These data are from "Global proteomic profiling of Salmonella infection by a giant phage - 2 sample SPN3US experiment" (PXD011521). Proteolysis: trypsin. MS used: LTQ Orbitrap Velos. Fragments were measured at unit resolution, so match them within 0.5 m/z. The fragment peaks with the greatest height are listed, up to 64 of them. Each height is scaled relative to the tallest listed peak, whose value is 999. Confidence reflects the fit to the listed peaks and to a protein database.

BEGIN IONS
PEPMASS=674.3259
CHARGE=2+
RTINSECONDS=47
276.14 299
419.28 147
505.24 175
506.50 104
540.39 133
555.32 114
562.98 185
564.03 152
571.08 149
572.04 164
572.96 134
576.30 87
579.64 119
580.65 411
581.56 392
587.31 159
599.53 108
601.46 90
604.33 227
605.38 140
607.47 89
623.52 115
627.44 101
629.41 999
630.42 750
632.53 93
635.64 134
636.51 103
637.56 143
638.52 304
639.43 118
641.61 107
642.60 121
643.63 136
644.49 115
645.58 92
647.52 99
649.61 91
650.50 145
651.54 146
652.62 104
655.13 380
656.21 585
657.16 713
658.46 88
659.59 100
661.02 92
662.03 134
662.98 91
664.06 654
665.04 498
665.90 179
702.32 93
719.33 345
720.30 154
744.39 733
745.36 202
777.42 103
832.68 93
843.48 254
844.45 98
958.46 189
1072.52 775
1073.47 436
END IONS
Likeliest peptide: FQNDVDPIE(me)TR - 80%
Annotation: y5 = 629.41, y9 = 1072.52, y6 = 744.39, y9 M+1 = 1073.47, b6 = 719.33, b2 or y2 = 276.14, y7 = 843.48, b5 = 604.33, y6 M+1 = 745.36, y8 = 958.46, b4 = 505.24, b5-NH3 = 587.31, b6 M+1 = 720.30, y3 = 419.28, y7 M+1 = 844.45, b6-NH3 = 702.32, a5 = 576.30